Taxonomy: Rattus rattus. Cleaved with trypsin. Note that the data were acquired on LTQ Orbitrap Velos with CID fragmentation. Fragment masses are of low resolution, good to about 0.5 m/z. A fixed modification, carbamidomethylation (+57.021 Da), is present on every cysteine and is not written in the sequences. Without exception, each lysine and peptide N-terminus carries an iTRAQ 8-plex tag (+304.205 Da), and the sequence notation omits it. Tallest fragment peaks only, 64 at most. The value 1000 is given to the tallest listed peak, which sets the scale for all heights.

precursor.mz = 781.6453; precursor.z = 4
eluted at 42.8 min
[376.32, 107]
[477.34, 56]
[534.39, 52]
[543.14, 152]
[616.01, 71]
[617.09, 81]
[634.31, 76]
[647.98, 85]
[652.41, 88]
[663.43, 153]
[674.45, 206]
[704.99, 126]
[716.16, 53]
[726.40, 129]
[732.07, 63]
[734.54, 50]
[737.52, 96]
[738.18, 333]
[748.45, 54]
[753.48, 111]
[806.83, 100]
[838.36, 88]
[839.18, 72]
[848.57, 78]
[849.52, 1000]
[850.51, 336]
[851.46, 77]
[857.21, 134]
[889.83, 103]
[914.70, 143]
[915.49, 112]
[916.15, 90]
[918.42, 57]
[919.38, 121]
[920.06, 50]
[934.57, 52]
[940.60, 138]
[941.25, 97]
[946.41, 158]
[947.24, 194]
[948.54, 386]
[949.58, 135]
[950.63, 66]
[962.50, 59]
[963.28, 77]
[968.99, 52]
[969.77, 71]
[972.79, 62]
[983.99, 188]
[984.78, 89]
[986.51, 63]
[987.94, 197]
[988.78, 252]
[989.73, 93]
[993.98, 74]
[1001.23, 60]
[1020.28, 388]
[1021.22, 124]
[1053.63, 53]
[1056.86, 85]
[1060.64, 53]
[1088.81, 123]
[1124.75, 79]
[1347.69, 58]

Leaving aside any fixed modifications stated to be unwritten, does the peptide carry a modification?
Yes, this peptide has oxidation on M19.

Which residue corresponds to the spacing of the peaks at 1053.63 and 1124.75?
Spacing 71.12 -> alanine (A), residue mass 71.04.

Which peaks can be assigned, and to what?
1053.63 is y6; 1124.75 is y7; 647.98 is y9(2+); 838.36 is y12(2+); 946.41 is y14(2+); 1020.28 is y15(2+); 1088.81 is y16(2+); 726.40 is y16(3+); 376.32 is b1; 477.34 is b2; 534.39 is b3; 663.43 is b4; 734.54 is b5; 849.52 is b6; 948.54 is b7; 617.09 is b9(2+); 1347.69 is b10; 983.99 is b22(3+); 850.51 is b6 iso1; 949.58 is b7 iso1

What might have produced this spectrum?
ATGEADVHFDTHEDAVAAM[Oxidation]LKDR
Confidence: 99%
Also possible: n/a

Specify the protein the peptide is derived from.
G-rich sequence factor 1 (Grsf1, A0A8I6G4I5, Rattus norvegicus), residues 584 to 606.